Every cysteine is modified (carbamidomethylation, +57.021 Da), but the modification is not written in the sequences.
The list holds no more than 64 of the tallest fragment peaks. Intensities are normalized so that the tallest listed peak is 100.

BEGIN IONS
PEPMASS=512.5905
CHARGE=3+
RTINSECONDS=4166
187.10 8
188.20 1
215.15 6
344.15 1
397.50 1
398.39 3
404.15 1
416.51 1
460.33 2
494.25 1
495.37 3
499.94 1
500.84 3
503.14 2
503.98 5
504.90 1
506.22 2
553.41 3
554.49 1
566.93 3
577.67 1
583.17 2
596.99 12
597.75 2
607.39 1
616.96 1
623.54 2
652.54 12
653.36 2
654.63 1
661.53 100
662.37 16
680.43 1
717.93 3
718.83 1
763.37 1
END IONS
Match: TLESWSDDEVKVK
Probability: 0.99
Modified residues: none
Mass error: -1.2 ppm
Intensity explained: 72%
Bonds covered: 5 of 12
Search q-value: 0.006
Protein match: Amine oxidase domain-containing protein (A0A8W8NMS1)
Observed mass: 1534.750 Da
Stretches of unproven order: S6-K13
Fragment matches: {"661.53": "y11 2+", "652.54": "y11-H2O 2+", "596.99": "y10 2+", "187.10": "a2", "215.15": "b2", "717.93": "y12 2+", "398.39": "y10 3+", "553.41": "y9 2+", "460.33": "y8 2+"}

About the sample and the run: The sample material stems from Magallana gigas. Conditions of this sample: material: gill mitochondria; extract: phosphoprotein-enriched mitochondrial proteins. Peptides were generated by digestion with trypsin. Fragmentation | CID. MS2 resolution: low (0.5 m/z tolerance).